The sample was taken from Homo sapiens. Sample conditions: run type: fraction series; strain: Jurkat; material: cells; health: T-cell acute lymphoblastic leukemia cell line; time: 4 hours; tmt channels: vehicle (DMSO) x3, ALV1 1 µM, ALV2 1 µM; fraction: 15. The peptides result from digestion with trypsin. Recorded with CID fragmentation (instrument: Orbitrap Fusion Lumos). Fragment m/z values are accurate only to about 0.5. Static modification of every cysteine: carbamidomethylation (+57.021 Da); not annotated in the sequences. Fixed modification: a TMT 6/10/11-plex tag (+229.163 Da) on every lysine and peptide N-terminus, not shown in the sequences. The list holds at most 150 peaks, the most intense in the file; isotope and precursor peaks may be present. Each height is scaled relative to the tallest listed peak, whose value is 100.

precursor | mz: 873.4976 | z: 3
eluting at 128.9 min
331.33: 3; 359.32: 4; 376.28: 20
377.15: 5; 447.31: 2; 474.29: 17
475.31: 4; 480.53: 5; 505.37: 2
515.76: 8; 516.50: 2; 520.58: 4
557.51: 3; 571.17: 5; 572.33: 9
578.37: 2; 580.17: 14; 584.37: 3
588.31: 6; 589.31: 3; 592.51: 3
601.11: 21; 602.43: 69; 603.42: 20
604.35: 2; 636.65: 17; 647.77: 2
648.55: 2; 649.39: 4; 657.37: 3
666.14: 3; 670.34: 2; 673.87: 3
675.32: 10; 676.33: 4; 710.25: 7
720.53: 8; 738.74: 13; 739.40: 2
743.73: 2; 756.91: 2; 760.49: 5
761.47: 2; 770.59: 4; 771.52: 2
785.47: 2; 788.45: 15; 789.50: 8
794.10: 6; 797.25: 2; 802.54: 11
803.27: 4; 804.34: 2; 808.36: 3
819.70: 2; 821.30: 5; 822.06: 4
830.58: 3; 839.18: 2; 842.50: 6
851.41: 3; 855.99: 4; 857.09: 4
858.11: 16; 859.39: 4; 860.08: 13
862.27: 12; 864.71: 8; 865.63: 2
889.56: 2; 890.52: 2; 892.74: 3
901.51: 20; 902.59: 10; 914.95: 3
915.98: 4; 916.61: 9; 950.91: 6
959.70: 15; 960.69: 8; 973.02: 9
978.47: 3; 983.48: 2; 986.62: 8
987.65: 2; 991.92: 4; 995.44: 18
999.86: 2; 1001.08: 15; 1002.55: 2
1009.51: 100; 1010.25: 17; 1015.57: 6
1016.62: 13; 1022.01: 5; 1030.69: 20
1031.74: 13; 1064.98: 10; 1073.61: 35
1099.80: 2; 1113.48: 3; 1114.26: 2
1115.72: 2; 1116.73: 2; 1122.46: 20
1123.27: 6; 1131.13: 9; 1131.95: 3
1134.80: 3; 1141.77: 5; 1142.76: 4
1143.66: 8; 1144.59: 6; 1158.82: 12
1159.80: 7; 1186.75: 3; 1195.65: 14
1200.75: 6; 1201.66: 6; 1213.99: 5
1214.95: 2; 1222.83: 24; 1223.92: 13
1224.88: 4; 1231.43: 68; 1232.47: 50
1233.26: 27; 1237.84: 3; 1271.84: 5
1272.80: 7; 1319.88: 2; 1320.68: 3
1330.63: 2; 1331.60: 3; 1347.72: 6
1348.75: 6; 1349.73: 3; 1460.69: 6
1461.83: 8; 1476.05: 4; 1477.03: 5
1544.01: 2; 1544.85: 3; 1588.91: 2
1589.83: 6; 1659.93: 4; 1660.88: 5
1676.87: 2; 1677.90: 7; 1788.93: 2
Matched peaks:
mz,ion
1009.51,b14++
602.43,y3
1073.61,y15++
601.11,b9++
603.42,y3 isotope
376.28,y1
1122.46,b16++ or y16-NH3++
901.51,b6
1030.69,y5
474.29,b2
636.65,y7++
959.70,y4
788.45,b5
580.17,y6++
738.74,y9++
1031.74,y5 isotope
1158.82,y6
802.54,y10++
902.59,b6 isotope
675.32,b4
973.02,y13++
1131.13,y16++
572.33,b8++
960.69,y4 isotope
789.50,b5 isotope
1143.66,b8
1159.80,y6 isotope
1200.75,b9
1347.72,b10
588.31,b3
1015.57,b7
1201.66,b9 isotope
1144.59,b8 isotope
1271.84,y7
377.15,y1 isotope
1141.77,y6-NH3
475.31,b2 isotope
1659.93,b13
676.33,b4 isotope
1142.76,y6-NH3 isotope
657.37,b4-H2O
584.37,y3-H2O
331.33,a1
589.31,b3 isotope
505.37,y2
1588.91,b12
Sequence: EDNSLLNQGFLQAKPEK - confident, 99%
Mods: only the fixed ones; Theoretical neutral mass: 2617.4684 Da; Error: +1.0 ppm; Bonds covered: 16 of 16; Protein match: Myb-related protein B (MYBL2, P10244); Protein's organism: Homo sapiens; Observed mass: 2617.471 Da; Order not shown by the fragments: none